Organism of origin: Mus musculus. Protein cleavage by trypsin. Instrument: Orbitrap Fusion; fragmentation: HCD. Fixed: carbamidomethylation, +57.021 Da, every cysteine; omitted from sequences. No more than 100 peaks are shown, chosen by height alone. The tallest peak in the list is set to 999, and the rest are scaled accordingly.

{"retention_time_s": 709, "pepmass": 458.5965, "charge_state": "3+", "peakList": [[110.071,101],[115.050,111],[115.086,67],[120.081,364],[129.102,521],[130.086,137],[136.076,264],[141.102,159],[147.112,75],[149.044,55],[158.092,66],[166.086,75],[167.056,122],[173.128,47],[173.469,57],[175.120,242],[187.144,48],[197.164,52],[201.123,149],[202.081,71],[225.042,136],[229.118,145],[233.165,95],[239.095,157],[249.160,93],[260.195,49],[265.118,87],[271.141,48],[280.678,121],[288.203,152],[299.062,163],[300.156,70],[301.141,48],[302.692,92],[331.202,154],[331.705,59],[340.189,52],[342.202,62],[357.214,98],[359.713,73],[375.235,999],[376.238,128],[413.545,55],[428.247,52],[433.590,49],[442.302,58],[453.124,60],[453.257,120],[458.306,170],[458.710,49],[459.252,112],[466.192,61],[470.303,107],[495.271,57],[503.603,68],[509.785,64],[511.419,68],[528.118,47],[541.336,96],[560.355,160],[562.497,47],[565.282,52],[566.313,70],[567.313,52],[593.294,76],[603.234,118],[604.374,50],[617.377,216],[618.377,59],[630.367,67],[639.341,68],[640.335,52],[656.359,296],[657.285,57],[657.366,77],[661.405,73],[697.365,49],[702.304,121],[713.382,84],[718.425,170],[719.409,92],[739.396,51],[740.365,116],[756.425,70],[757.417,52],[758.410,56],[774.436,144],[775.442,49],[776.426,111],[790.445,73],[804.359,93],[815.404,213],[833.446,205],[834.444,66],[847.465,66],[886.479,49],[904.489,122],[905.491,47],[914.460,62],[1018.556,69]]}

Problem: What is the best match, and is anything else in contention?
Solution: KLDLADTK(gg)SIR
Confidence: firm

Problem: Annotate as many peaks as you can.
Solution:
ion	m/z
y(1)-NH3	158.092
y(1)	175.120
y(2)	288.203
int. DLA	300.156
b(3)-NH3	340.189
int. LDL	342.202
b(3)	357.214
y(5)²⁺	359.713
y(3)	375.235
y(3) 13C	376.238
a(4)	442.302
b(4)	470.303
b(5)	541.336
y(4)	617.377
y(4) 13C	618.377
b(6)-NH3	639.341
b(6)	656.359
b(6) 13C	657.366
y(5)	718.425
b(7)-H2O	739.396
b(7)	757.417
y(6)	833.446
y(6) 13C	834.444
y(7)-H2O	886.479
y(7)	904.489
y(7) 13C	905.491

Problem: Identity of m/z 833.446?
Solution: The signal at m/z 833.446 is annotated y(6): the last 6 residues (DTKSIR), charge 1+.

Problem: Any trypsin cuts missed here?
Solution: No cut occurred after K1, so the count is 1.